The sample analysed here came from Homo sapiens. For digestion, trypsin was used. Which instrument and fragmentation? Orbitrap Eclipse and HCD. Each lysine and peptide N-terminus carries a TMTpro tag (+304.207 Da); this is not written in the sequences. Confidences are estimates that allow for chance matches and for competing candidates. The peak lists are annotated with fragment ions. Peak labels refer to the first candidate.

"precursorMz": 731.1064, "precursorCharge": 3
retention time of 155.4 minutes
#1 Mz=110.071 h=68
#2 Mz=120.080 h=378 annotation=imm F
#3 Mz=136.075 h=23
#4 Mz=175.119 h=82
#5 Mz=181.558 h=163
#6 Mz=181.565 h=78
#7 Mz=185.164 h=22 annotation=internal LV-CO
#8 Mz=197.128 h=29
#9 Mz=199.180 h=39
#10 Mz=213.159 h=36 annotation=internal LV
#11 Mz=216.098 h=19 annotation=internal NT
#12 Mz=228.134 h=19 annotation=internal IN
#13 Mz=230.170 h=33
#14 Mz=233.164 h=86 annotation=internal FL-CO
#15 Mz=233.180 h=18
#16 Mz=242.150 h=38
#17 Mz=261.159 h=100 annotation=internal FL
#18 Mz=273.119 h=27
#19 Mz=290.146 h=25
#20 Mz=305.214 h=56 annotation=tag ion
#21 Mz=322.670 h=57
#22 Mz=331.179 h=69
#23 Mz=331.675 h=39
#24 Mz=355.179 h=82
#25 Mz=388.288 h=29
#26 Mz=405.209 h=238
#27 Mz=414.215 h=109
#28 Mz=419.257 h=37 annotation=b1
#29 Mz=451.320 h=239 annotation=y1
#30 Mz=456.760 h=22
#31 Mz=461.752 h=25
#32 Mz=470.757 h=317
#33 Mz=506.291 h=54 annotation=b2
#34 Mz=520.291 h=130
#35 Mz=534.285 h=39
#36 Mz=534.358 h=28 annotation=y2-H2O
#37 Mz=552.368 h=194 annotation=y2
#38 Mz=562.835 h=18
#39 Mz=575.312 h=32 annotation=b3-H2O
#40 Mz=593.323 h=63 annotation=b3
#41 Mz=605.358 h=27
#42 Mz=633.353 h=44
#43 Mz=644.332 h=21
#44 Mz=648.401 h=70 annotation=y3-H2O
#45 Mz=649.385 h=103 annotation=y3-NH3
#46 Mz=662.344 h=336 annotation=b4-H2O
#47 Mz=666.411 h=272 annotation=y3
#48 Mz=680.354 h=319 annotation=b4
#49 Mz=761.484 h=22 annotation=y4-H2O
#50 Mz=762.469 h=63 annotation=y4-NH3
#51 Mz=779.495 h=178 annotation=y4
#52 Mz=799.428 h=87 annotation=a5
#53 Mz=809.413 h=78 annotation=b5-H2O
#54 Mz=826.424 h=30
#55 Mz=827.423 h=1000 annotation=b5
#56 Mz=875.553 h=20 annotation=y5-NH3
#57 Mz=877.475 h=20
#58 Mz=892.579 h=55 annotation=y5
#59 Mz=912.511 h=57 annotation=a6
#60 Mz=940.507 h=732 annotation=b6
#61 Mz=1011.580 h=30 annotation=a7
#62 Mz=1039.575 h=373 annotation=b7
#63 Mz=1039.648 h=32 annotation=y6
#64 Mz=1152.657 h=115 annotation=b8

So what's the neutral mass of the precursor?
2190.297 Da, where the mass equals 3 times (m/z − 1.00728).

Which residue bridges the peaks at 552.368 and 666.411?
The gap is 114.043, which matches asparagine (N), residue mass 114.043.

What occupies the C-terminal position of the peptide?
Residue: lysine (K).

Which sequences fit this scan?
1) NSSSFLVLFLINTK | 99%